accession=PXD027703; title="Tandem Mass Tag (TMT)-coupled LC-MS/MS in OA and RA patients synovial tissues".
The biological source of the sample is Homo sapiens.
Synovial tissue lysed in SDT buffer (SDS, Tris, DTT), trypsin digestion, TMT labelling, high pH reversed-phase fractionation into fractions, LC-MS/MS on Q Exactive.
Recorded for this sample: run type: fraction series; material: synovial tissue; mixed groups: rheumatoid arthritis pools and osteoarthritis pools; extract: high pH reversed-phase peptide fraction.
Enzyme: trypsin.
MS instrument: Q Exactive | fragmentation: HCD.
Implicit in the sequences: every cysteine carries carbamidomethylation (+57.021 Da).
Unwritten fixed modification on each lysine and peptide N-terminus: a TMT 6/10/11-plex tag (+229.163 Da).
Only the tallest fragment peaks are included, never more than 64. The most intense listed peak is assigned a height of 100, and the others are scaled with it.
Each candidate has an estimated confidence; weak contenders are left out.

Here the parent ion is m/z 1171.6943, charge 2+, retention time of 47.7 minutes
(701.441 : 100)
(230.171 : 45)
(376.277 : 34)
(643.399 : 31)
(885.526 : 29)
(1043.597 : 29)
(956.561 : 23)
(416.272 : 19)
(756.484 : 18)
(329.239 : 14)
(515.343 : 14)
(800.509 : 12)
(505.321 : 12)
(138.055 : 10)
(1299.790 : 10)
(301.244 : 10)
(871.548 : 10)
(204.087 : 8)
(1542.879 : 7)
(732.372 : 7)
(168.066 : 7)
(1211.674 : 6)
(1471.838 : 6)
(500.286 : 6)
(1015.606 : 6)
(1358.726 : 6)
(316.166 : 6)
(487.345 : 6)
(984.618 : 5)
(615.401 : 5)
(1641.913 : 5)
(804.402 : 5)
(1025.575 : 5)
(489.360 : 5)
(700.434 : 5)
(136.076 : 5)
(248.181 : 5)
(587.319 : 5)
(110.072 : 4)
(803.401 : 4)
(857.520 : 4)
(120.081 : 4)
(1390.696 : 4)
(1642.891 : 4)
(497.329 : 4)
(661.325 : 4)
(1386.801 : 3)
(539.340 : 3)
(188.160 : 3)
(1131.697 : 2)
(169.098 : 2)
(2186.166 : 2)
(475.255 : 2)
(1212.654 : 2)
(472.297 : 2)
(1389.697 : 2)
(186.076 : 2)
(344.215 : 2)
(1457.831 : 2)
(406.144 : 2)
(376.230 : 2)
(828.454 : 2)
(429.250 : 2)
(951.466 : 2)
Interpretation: VSVQLEASPAFLAVPVEK
Confidence in the match: near certain
PTMs: only the fixed ones
Molecular formula: C103[13C]8H182N22[15N]2O30
Theoretical neutral mass: 2341.3663 Da
Precursor mass error: +3.3 ppm
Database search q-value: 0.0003
Neutral mass: 2341.374 Da
Marked peaks: 701.44 is y4, 230.17 is intact tag, 376.28 is y1, 643.40 is b4, 885.53 is b6, 1043.60 is b8, 956.56 is b7, 416.27 is b2, 756.48 is b5, 329.24 is b1, 515.34 is b3, 800.51 is y5, 505.32 is y2, 1299.79 is y10, 301.24 is a1, 871.55 is y6, 1542.88 is b13, 1211.67 is b10, 1471.84 is b12, 500.29 is int. PAFLA, 1015.61 is a8, 316.17 is int. PAF, 487.35 is a3, 615.40 is a4, 1025.58 is b8-18, 120.08 is Imm-F, 497.33 is b3-18, 1131.70 is y8, 169.10 is int. PA, 429.25 is int. PAFL